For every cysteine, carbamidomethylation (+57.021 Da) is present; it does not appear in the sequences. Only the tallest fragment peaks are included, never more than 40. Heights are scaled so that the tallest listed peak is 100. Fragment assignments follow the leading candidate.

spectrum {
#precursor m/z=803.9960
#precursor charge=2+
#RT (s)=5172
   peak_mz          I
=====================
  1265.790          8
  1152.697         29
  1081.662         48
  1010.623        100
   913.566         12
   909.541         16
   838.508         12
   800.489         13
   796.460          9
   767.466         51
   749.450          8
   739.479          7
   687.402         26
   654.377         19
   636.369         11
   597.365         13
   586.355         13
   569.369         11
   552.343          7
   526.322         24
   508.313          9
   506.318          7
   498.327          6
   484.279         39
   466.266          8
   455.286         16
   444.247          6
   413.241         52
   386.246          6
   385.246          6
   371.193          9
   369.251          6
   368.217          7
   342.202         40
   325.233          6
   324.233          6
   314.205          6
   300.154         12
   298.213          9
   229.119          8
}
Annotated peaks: y5 (586.355); y6 +T (687.402); y7 +I (800.489); y8 +L (913.566); y9 +P (1010.623); y10 +A (1081.662); y11 +A (1152.697); y12 +L (1265.790); b2 +LD (229.119); b3 +I (342.202); b4 +L (455.286); b5 +A (526.322); b6 +A (597.365); b5-18 (508.313); a3 (314.205); a5 (498.327); internal ILA (298.213); internal ILAA (369.251); internal DILA (413.241); internal ITTQ (444.247); internal PLITTQ (654.377)
Best candidate: LDILAAPLITTQLPK (0.99)
Modifications: none | Molecular formula: C75H131N17O21 | Precursor mass error: +4.3 ppm | Matched intensity: 66% | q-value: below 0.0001

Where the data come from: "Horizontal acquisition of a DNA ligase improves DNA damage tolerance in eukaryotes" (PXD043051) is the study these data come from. Species of origin: Adineta vaga. Sample details: material: whole animal soluble protein extract. The protease used was trypsin. The mass spectrometer used for acquisition was timsTOF Pro.